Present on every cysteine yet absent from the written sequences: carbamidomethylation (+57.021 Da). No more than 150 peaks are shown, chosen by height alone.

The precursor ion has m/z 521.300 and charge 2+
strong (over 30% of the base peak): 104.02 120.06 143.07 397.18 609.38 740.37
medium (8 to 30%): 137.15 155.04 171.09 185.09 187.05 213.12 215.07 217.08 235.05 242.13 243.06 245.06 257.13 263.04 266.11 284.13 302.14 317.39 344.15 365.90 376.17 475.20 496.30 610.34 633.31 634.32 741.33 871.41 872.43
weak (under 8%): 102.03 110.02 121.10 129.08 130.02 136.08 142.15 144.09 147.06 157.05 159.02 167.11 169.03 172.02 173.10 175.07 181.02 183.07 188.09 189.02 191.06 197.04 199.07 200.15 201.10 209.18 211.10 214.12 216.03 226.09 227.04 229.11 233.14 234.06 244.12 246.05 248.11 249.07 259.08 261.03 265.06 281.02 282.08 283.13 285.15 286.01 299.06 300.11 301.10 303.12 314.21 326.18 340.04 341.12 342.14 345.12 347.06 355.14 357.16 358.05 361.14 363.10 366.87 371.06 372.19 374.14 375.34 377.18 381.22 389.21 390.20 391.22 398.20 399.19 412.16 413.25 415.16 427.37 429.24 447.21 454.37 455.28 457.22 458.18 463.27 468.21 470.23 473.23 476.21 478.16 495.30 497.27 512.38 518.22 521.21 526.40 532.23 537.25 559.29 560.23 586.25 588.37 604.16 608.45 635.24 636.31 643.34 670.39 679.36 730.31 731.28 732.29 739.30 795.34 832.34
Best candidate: GLMMLVLEK[Label:13C(6)15N(2)] [almost certain, 99%]
Theoretical neutral mass: 1040.5854 Da
Matched intensity: 39%
Cleavages seen: 6 of 8
Organism: Homo sapiens
Measured neutral mass: 1040.585 Da
Stretches of unproven order: G1-L2, L7-E8
Explained peaks:
155.04  y1
397.18  y3
496.30  y4
609.38  y5
740.37  y6
871.41  y7
171.09  b2
302.14  b3
137.15  y1-H2O
266.11  y2-H2O
415.16  b4-H2O
143.07  a2
284.13  y2 or b3-H2O
104.02  imm. M
398.20  y3 isotope
497.27  y4 isotope
610.34  y5 isotope
741.33  y6 isotope
872.43  y7 isotope

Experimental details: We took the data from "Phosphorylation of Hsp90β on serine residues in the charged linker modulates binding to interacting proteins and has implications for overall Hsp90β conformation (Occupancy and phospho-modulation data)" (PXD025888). The sample derives from Homo sapiens. These spectra were measured on Orbitrap Fusion. Fragment tolerance: 0.5 m/z.